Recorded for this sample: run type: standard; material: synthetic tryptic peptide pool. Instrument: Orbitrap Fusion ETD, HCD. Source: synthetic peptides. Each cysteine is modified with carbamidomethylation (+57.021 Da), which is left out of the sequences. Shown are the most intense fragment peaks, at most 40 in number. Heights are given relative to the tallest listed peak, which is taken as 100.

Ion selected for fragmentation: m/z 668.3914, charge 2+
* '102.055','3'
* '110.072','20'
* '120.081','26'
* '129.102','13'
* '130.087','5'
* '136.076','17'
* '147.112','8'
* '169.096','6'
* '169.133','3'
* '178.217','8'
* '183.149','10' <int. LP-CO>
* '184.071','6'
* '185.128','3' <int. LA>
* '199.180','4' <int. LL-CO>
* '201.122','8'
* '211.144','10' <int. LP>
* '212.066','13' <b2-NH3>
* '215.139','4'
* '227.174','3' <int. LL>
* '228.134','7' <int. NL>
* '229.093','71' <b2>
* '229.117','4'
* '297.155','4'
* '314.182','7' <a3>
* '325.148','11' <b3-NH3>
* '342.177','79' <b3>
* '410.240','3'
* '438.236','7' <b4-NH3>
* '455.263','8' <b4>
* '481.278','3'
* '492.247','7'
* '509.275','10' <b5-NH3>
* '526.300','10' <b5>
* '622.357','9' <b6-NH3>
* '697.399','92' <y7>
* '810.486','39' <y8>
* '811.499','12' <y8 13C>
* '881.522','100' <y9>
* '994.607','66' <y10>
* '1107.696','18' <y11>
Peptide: NNLLALPRPSALG (0.90)
Modifications: none | Precursor error: +0.9 ppm | Matched intensity: 80% | Bond coverage: 5 of 12 | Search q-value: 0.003 | Peptide ends: one end was not made by the enzyme